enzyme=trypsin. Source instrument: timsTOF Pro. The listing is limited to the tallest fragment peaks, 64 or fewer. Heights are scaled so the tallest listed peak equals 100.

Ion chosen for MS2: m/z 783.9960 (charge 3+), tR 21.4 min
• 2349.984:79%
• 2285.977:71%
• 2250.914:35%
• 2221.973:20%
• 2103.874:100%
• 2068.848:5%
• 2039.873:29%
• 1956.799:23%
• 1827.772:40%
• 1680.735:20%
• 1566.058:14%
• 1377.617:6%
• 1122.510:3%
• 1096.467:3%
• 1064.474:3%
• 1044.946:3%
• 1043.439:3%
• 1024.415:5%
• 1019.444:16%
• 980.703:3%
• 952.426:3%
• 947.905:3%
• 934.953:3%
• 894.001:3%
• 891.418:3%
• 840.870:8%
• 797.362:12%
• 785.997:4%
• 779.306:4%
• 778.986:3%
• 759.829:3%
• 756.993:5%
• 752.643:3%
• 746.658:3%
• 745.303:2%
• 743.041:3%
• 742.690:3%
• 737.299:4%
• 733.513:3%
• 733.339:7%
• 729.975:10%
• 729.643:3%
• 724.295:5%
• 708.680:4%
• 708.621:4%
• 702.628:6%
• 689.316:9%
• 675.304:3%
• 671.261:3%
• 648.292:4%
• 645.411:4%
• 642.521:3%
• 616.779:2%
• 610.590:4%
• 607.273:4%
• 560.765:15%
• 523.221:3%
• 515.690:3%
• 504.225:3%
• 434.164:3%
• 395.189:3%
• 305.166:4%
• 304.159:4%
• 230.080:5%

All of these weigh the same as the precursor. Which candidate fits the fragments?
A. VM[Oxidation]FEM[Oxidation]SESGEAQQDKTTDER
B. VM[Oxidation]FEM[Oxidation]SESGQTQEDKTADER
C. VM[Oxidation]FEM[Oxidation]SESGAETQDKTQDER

Final answer: C, VM[Oxidation]FEM[Oxidation]SESGAETQDKTQDER. Matches among the b and y ions: 12 for A, 11 for B and 14 for C.

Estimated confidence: 99%
Labelled peaks: [(2103.874, "y18"), (2349.984, "prec"), (1827.772, "y16"), (2250.914, "y19"), (2039.873, "y18-CH4SO"), (1956.799, "y17"), (1680.735, "y15"), (560.765, "y9²⁺"), (797.362, "y14²⁺"), (689.316, "y12²⁺"), (840.870, "y15²⁺"), (1377.617, "y12"), (304.159, "y2"), (648.292, "y5"), (1043.439, "y18-H2O²⁺"), (891.418, "y7"), (523.221, "b4"), (616.779, "y10-NH3²⁺")]